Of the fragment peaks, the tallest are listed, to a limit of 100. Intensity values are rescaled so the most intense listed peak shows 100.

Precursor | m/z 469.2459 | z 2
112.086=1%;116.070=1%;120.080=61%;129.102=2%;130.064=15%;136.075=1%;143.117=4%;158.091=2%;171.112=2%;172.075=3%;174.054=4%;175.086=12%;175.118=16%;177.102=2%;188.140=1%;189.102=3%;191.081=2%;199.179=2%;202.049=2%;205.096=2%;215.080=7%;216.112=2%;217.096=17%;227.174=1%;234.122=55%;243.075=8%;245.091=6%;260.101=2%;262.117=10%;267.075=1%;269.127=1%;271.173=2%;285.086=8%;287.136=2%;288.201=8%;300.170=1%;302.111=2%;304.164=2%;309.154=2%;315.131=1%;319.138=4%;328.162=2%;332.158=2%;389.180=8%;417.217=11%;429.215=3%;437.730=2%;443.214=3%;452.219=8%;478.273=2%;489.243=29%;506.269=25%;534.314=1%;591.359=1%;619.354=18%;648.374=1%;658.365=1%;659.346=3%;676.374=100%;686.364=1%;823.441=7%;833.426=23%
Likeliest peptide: NFGIW[+31.9898]LR - 90%
Error: -4.8 ppm
Share of listed intensity explained: 70%
Backbone bonds with an ion: 6 of 6
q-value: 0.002
Source protein: Large ribosomal subunit protein eL20 (RPL18A, Q02543)
Protein's organism: Homo sapiens
Neutral mass: 936.477 Da
Identified fragments: immonium R-NH3 112.086; immonium F 120.080; internal GI-CO 143.117; y1-NH3+ 158.091; internal GI 171.112; y1+ 175.118; internal FG-CO 177.102; internal FG 205.096; a2+ 234.122; b2-NH3+ 245.091; b2+ 262.117; y2-NH3+ 271.173; y2+ 288.201; b3-NH3+ 302.111; internal IW[+31.9898]-CO 304.164; b3+ 319.138; internal IW[+31.9898] 332.158; internal GIW[+31.9898] 389.180; y3-NH3+ 489.243; y3+ 506.269; y4+ 619.354; y5-NH3+ 659.346; y5+ 676.374; y6+ 823.441

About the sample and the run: The sample under study is from Homo sapiens. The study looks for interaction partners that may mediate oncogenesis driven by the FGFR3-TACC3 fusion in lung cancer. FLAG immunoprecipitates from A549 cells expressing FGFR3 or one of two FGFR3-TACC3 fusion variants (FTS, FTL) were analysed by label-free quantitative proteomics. Protease used: trypsin. Acquired on Orbitrap Exploris 480 with HCD.